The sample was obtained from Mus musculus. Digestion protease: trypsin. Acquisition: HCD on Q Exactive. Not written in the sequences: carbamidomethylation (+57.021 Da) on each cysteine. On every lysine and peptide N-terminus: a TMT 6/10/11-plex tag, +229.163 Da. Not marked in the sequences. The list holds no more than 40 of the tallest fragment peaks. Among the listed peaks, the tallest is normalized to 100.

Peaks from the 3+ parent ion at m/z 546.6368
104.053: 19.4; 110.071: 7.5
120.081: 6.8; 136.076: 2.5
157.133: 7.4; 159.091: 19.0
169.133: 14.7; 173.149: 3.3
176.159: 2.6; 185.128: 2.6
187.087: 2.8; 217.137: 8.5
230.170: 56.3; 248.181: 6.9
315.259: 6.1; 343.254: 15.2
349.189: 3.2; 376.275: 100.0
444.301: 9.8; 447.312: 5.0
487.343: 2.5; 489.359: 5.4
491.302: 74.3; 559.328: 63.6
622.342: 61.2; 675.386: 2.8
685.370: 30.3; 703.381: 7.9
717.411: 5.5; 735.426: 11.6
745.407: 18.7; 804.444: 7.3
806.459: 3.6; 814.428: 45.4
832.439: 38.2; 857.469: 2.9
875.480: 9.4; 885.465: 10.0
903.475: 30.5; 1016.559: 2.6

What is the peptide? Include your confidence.
1. LTDWSALMDK | 99%

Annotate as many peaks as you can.
104.053	imm. M
157.133	internal-AL-CO
159.091	imm. W
185.128	internal-AL
230.170	whole tag
315.259	a1
343.254	b1
376.275	y1
444.301	b2
491.302	y2
559.328	b3
622.342	y3
717.411	y4-H2O
735.426	y4
745.407	b4
804.444	a5
806.459	y5
814.428	b5-H2O
832.439	b5
875.480	y6-H2O
885.465	b6-H2O
903.475	b6
1016.559	b7

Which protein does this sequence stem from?
Serine/threonine-protein kinase N2 (Pkn2, Q8BWW9), residues 917 to 926.

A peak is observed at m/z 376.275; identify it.
That's y1 at m/z 376.275, in other words the last residue (K), charge 1+.

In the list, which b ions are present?
b1, b2, b3, b4, b5, b6 and b7.